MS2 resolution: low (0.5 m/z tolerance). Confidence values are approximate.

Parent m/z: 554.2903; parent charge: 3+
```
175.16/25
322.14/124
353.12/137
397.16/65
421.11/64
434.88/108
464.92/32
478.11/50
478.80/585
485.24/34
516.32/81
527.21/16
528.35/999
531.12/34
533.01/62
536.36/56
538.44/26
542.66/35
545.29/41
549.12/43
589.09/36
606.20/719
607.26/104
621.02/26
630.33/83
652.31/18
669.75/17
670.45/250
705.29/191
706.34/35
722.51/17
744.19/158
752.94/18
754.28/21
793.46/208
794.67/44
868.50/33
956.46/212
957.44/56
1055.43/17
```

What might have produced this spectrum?
(tmt)-ASIEYYVGQVM(ox)R
Certainty: high, 99%

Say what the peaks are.
y1+ (175.16); y2+ (322.14); y6++ (353.12); b5++ (397.16); y3+ (421.11); y7++ (434.88); b6++ (478.80); y8++ (516.32); b7++ (528.35); y4+ (549.12); y5+ (606.20); y5+ isotope (607.26); b9++ (621.02); b4+ (630.33); b10++ (670.45); y6+ (705.29); y6+ isotope (706.34); b11++ (744.19); b5+ (793.46); y7+ (868.50); b6+ (956.46); b6+ isotope (957.44); b7+ (1055.43)

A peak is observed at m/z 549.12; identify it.
The m/z 549.12 peak is y4+, meaning the last 4 residues (QVMR), charge 1+.